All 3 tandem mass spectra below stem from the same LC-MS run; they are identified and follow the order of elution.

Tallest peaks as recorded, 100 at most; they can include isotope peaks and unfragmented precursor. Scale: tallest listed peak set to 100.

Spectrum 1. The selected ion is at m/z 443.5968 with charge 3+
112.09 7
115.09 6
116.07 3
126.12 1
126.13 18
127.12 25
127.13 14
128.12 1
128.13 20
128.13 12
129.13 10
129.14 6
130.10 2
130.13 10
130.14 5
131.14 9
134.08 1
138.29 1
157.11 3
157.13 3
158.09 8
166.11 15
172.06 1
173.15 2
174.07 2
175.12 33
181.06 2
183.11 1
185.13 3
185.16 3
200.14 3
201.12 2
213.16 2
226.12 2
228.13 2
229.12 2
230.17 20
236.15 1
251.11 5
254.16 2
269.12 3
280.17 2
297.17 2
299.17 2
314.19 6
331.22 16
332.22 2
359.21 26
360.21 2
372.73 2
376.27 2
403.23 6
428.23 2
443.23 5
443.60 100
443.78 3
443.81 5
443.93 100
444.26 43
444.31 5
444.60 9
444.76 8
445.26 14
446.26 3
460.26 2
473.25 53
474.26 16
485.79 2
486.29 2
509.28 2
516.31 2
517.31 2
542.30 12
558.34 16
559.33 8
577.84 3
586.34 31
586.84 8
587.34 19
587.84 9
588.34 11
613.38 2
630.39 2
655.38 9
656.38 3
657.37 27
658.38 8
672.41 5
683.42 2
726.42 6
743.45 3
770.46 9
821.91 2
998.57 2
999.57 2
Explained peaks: y1 +R = 175.12 | y2 +R = 331.22 | y2^2 = 166.11 | y3 +E = 460.26 | y4 +V = 559.33 | y4^2 = 280.17 | y5 +I = 672.41 | y6 +A = 743.45 | y8^2 +NI = 485.79 | b1 +[TMT6plex]-E = 359.21 | b2 +N = 473.25 | b3 +I = 586.34 | b4 +A = 657.37 | b5 +I = 770.46 | b7 +VE = 998.57 | b8^2 +R = 577.84 | y1-H2O = 157.11 | y1-NH3 = 158.09 | y2-NH3 = 314.19 | y4-NH3 = 542.30 | y5-NH3 = 655.38 | y6-NH3 = 726.42 | a2 = 445.26 | a3 = 558.34 | precursor^3 = 443.60 | int(IA-CO) = 157.13 | int(IA) = 185.13 | int(IV-CO) = 185.16 | int(NI-CO) = 200.14 | int(VE-CO) = 201.12 | int(IV) = 213.16 | int(NI) = 228.13 | int(VE) = 229.12 | int(NIA) = 299.17 | R-NH3 immonium = 112.09 | cleaved tag = 230.17 | reporter = 126.12 | reporter = 126.13 | reporter = 127.12 | reporter = 127.13 | reporter = 128.12 | reporter = 128.13 | reporter = 128.13 | reporter = 129.13 | reporter = 129.14 | reporter = 130.13 | reporter = 130.14 | reporter = 131.14 | y2 isotope = 332.22 | b1 isotope = 360.21 | precursor^3 isotope = 443.93 | precursor^3 2nd isotope = 444.26 | precursor^3 3rd isotope = 444.60 | a2 isotope = 446.26 | b2 isotope = 474.26 | y8^2 isotope = 486.29 | b3 isotope = 587.34 | b3 2nd isotope = 588.34 | y5-NH3 isotope = 656.38 | b4 isotope = 658.38 | b7 isotope = 999.57
Best hit: [TMT6plex]-ENIAIVERR
How sure: confident
Mods: a TMT 6/10/11-plex tag on the N-terminus
Bond coverage: 8 of 8

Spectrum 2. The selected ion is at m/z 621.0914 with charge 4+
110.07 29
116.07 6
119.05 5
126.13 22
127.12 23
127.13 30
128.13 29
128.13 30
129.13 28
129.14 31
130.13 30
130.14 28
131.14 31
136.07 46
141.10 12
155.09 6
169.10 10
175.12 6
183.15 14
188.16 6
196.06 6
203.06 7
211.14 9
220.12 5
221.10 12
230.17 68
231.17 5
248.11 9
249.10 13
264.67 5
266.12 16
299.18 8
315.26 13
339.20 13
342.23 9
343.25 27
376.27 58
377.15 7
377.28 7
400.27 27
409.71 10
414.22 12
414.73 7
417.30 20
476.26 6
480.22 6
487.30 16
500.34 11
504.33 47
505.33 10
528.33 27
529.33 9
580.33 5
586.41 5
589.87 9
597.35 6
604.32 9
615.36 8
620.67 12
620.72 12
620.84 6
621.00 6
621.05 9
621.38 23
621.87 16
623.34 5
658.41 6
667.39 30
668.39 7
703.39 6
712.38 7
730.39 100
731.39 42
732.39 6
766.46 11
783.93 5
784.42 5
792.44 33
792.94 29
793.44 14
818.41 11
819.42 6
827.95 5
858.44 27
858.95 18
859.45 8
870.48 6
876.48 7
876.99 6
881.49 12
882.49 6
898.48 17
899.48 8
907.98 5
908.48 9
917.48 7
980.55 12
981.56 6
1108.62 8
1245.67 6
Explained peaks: y1 +K[TMT6plex] = 376.27 | y2 +Q = 504.33 | y3 +Y = 667.39 | y4 +V = 766.46 | y5 +D = 881.49 | y6 +V = 980.55 | y8 +HQ = 1245.67 | y8^2 = 623.34 | y11^2 +PLQ = 792.44 | y12^2 +A = 827.95 | y13^2 +P = 876.48 | b1 +[TMT6plex]-L = 343.25 | b2 +G = 400.27 | b3 +Q = 528.33 | b4 +S = 615.36 | b5 +D = 730.39 | b7 +PA = 898.48 | b9 +PL = 1108.62 | b14^2 = 858.44 | b15^2 +V = 907.98 | y2-NH3 = 487.30 | y11-NH3^2 = 783.93 | b4-H2O = 597.35 | b5-H2O = 712.38 | a1 = 315.26 | a3 = 500.34 | a7 = 870.48 | int(PA-CO) = 141.10 | int(PA) = 169.10 | int(PL-CO) = 183.15 | int(SD) = 203.06 | int(PL) = 211.14 | int(QH) = 266.12 | int(PLQ) = 339.20 | int(PLQH) = 476.26 | int(HQVD) = 480.22 | int(PLQHQ) = 604.32 | int(PLQHQV) = 703.39 | H immonium = 110.07 | Y immonium = 136.07 | cleaved tag = 230.17 | reporter = 126.13 | reporter = 127.12 | reporter = 127.13 | reporter = 128.13 | reporter = 128.13 | reporter = 129.13 | reporter = 129.14 | reporter = 130.13 | reporter = 130.14 | reporter = 131.14 | cleaved tag isotope = 231.17 | y1 isotope = 377.28 | y2 isotope = 505.33 | b3 isotope = 529.33 | y3 isotope = 668.39 | b5 isotope = 731.39 | b5 2nd isotope = 732.39 | y11-NH3^2 isotope = 784.42 | y11^2 isotope = 792.94 | y11^2 2nd isotope = 793.44 | b14^2 isotope = 858.95 | b14^2 2nd isotope = 859.45 | y13^2 isotope = 876.99 | y5 isotope = 882.49 | b7 isotope = 899.48 | b15^2 isotope = 908.48 | y6 isotope = 981.56
Best hit: [TMT6plex]-LGQSDPAPLQHQVDVYQK[TMT6plex]
How sure: confident
Mods: a TMT 6/10/11-plex tag on the N-terminus and a TMT 6/10/11-plex tag on K18
Bond coverage: 15 of 17
Protein match: Transketolase (Tkt, P50137)
Protein positions: 187-204

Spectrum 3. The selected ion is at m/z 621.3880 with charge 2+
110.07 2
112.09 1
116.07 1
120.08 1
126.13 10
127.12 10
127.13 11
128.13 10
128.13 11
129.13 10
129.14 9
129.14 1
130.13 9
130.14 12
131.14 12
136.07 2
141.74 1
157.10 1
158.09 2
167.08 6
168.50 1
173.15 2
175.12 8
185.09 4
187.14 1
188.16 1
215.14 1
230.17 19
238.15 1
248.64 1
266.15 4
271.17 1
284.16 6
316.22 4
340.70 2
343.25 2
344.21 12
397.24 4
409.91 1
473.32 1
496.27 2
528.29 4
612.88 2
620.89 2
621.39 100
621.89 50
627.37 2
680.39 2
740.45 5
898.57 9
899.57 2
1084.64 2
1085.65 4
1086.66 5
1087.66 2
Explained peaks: y1 +R = 175.12 | y8 = 898.57 | b1 +[TMT6plex]-N = 344.21 | b3 +PS = 528.29 | b4 +V = 627.37 | b5 +L = 740.45 | y1-NH3 = 158.09 | y2-NH3 = 271.17 | a1 = 316.22 | precursor-NH3^2 = 612.88 | precursor^2 = 621.39 | int(PSV-H2O) = 266.15 | int(PSV) = 284.16 | int(PSVL) = 397.24 | R-NH3 immonium = 112.09 | cleaved tag = 230.17 | reporter = 126.13 | reporter = 127.12 | reporter = 127.13 | reporter = 128.13 | reporter = 128.13 | reporter = 129.13 | reporter = 129.14 | reporter = 129.14 | reporter = 130.13 | reporter = 130.14 | reporter = 131.14 | precursor^2 isotope = 621.89 | y8 isotope = 899.57
Best hit: [TMT6plex]-NPSVLLTLR
How sure: confident
Mods: a TMT 6/10/11-plex tag on the N-terminus
Bond coverage: 5 of 8

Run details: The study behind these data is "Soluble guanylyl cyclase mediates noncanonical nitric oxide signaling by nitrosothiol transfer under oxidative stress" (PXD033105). The study covers Mus musculus and Rattus norvegicus. Proteins were proteolysed with trypsin. The instrument in this experiment was Q Exactive HF.